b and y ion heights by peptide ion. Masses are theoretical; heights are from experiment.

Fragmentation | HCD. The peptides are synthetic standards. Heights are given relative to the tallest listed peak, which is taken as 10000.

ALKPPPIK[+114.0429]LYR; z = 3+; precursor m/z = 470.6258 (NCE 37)
[
1. 175.119: 6899 <y1>
2. 185.128: 3401 <b2>
3. 254.168: 1100 <b5²⁺>
4. 338.182: 3401 <y2>
5. 410.276: 3601 <b4>
6. 451.266: 8799 <y3>
7. 452.274: 5498 <y6²⁺>
8. 500.801: 7100 <y7²⁺>
9. 507.329: 2400 <b5>
10. 549.327: 2100 <y8²⁺>
11. 693.404: 10000 <y4>
12. 806.488: 3401 <y5>
13. 903.541: 7100 <y6>
14. 1000.594: 4600 <y7>
]

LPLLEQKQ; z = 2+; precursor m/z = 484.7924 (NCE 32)
[
1. 147.076: 3000 <y1>
2. 211.144: 7300 <b2>
3. 275.171: 2600 <y2>
4. 324.228: 2500 <b3>
5. 379.724: 300 <y6²⁺>
6. 403.230: 1700 <y3>
7. 428.250: 10000 <y7²⁺>
8. 437.312: 400 <b4>
9. 532.273: 2500 <y4>
10. 566.355: 600 <b5>
11. 645.357: 5801 <y5>
12. 758.441: 4600 <y6>
13. 855.493: 3101 <y7>
]

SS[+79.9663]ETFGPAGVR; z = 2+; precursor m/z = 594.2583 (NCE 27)
[
1. 175.119: 1200 <y1>
2. 250.153: 100 <y5²⁺>
3. 255.038: 600 <b2>
4. 274.187: 200 <y2>
5. 331.209: 700 <y3>
6. 352.198: 200 <y7²⁺>
7. 384.080: 900 <b3>
8. 402.722: 200 <y8²⁺>
9. 485.128: 400 <b4>
10. 499.299: 2700 <y5>
11. 556.320: 8398 <y6>
12. 703.389: 5601 <y7>
13. 804.436: 10000 <y8>
14. 933.479: 700 <y9>
]

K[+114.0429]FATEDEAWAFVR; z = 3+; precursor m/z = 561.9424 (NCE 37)
[
1. 175.119: 2200 <y1>
2. 274.187: 900 <y2>
3. 339.690: 200 <y5²⁺>
4. 390.214: 900 <b2>
5. 421.256: 4099 <y3>
6. 461.251: 1400 <b3>
7. 492.293: 10000 <y4>
8. 562.298: 1100 <b4>
9. 678.372: 7100 <y5>
10. 691.341: 900 <b5>
11. 749.409: 2500 <y6>
12. 806.368: 1400 <b6>
13. 878.452: 400 <y7>
14. 935.411: 1000 <b7>
15. 993.479: 200 <y8>
16. 1006.448: 1100 <b8>
]

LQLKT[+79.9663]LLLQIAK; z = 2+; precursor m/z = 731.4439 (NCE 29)
[
1. 147.113: 1801 <y1>
2. 218.150: 4199 <y2>
3. 242.150: 10000 <b2>
4. 331.234: 2900 <y3>
5. 355.234: 4299 <b3>
6. 459.293: 2900 <y4>
7. 483.329: 1200 <b4>
8. 502.301: 500 <b8²⁺>
9. 554.331: 1000 <y9²⁺>
10. 572.377: 3401 <y5>
11. 610.873: 4700 <y10²⁺>
12. 622.873: 400 <b10²⁺>
13. 658.391: 400 <b11²⁺>
14. 674.902: 700 <y11²⁺>
15. 685.461: 3301 <y6>
16. 777.427: 700 <b6>
17. 798.545: 2800 <y7>
18. 890.511: 2300 <b7>
19. 979.559: 1700 <y8>
20. 1003.595: 1801 <b8>
21. 1107.654: 1801 <y9>
22. 1131.654: 1600 <b9>
23. 1220.738: 3401 <y10>
24. 1244.738: 900 <b10>
25. 1315.775: 500 <b11>
]

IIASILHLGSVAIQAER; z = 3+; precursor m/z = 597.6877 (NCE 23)
[
1. 227.175: 1899 <b2>
2. 298.213: 200 <b3>
3. 375.199: 200 <y3>
4. 503.257: 500 <y4>
5. 522.296: 200 <y10²⁺>
6. 588.361: 300 <b12²⁺>
7. 590.825: 200 <y11²⁺>
8. 616.341: 500 <y5>
9. 647.367: 300 <y12²⁺>
10. 687.378: 500 <y6>
11. 703.909: 200 <y13²⁺>
12. 747.425: 1000 <y14²⁺>
13. 782.944: 10000 <y15²⁺>
14. 839.486: 900 <y16²⁺>
15. 930.500: 300 <y9>
16. 1005.609: 100 <b10>
17. 1043.584: 100 <y10>
18. 1175.715: 100 <b12>
]

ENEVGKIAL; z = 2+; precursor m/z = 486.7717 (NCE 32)
[
1. 132.102: 4900 <y1>
2. 203.139: 2700 <y2>
3. 244.093: 2900 <b2>
4. 316.223: 900 <y3>
5. 373.135: 2000 <b3>
6. 444.318: 900 <y4>
7. 472.204: 400 <b4>
8. 501.340: 10000 <y5>
9. 529.225: 200 <b5>
10. 600.408: 2900 <y6>
11. 657.320: 300 <b6>
12. 729.451: 1200 <y7>
13. 770.404: 700 <b7>
14. 841.441: 300 <b8>
]

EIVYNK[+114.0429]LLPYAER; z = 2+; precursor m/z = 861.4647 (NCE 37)
[
1. 175.119: 2900 <y1>
2. 243.134: 4199 <b2>
3. 304.162: 800 <y2>
4. 342.202: 800 <b3>
5. 375.199: 800 <y3>
6. 635.315: 10000 <y5>
7. 748.399: 5601 <y6>
8. 861.483: 8701 <y7>
9. 1103.621: 2100 <y8>
10. 1217.664: 3201 <y9>
11. 1380.727: 2300 <y10>
]

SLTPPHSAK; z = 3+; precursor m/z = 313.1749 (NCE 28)
[
1. 147.113: 1300 <y1>
2. 201.123: 1801 <b2>
3. 218.150: 300 <y2>
4. 221.624: 400 <y4²⁺>
5. 270.150: 1700 <y5²⁺>
6. 302.171: 100 <b3>
7. 305.182: 2300 <y3>
8. 318.677: 6099 <y6²⁺>
9. 369.201: 400 <y7²⁺>
10. 442.241: 2100 <y4>
11. 539.294: 10000 <y5>
12. 636.346: 2100 <y6>
]

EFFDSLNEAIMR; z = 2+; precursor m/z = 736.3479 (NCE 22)
[
1. 175.119: 1300 <y1>
2. 277.118: 2800 <b2>
3. 306.159: 2400 <y2>
4. 419.243: 900 <y3>
5. 467.245: 600 <y8²⁺>
6. 490.281: 1801 <y4>
7. 539.214: 1000 <b4>
8. 598.292: 4199 <y10²⁺>
9. 619.323: 1600 <y5>
10. 733.366: 10000 <y6>
11. 846.450: 1801 <y7>
12. 933.482: 3201 <y8>
13. 1048.509: 3799 <y9>
14. 1195.578: 3601 <y10>
]

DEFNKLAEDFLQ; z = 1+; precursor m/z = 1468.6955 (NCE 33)
[
1. 147.076: 400 <y1>
2. 245.077: 4900 <b2>
3. 260.160: 600 <y2>
4. 392.145: 3201 <b3>
5. 506.188: 3301 <b4>
6. 522.256: 200 <y4>
7. 634.283: 2900 <b5>
8. 722.336: 200 <y6>
9. 747.367: 10000 <b6>
10. 818.404: 5698 <b7>
11. 835.420: 400 <y7>
12. 947.447: 2100 <b8>
13. 963.515: 1100 <y8>
14. 1062.474: 2300 <b9>
15. 1209.542: 1300 <b10>
16. 1224.626: 300 <y10>
17. 1322.626: 900 <b11>
18. 1353.668: 200 <y11>
]

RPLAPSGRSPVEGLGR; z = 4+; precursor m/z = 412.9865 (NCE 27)
[
1. 173.116: 200 <y3²⁺>
2. 175.119: 500 <y1>
3. 184.126: 100 <b3²⁺>
4. 201.627: 200 <y4²⁺>
5. 219.645: 200 <b4²⁺>
6. 232.140: 2300 <y2>
7. 254.161: 1700 <b2>
8. 266.148: 200 <y5²⁺>
9. 268.171: 300 <b5²⁺>
10. 315.682: 300 <y6²⁺>
11. 345.224: 700 <y3>
12. 367.245: 7402 <b3>
13. 402.246: 5298 <y4>
14. 404.555: 6899 <y12³⁺>
15. 418.248: 200 <b8²⁺>
16. 438.282: 10000 <b4>
17. 461.764: 1100 <b9²⁺>
18. 485.775: 100 <y9²⁺>
19. 510.291: 200 <b10²⁺>
20. 514.286: 2700 <y10²⁺>
21. 531.289: 5400 <y5>
22. 557.802: 9702 <y11²⁺>
23. 559.825: 3899 <b11²⁺>
24. 606.328: 9902 <y12²⁺>
25. 624.346: 900 <b12²⁺>
26. 630.357: 2300 <y6>
27. 641.847: 100 <y13²⁺>
28. 652.857: 1100 <b13²⁺>
29. 727.410: 400 <y7>
30. 814.442: 200 <y8>
]

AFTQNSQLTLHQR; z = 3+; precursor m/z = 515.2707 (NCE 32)
[
1. 175.119: 4800 <y1>
2. 219.113: 4800 <b2>
3. 303.178: 3201 <y2>
4. 327.688: 2000 <y5²⁺>
5. 440.236: 8501 <y3>
6. 491.775: 1700 <y8²⁺>
7. 548.797: 6099 <y9²⁺>
8. 553.320: 5298 <y4>
9. 612.826: 2500 <y10²⁺>
10. 654.368: 10000 <y5>
11. 663.350: 6602 <y11²⁺>
12. 767.452: 6001 <y6>
13. 895.511: 1600 <y7>
14. 982.543: 3501 <y8>
15. 1096.586: 4099 <y9>
]

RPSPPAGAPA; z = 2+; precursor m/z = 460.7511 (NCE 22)
[
1. 187.108: 8398 <y2>
2. 254.161: 200 <b2>
3. 258.145: 200 <y3>
4. 367.701: 400 <b8²⁺>
5. 416.227: 300 <b9²⁺>
6. 606.336: 200 <b6>
7. 663.357: 500 <b7>
8. 734.394: 10000 <b8>
]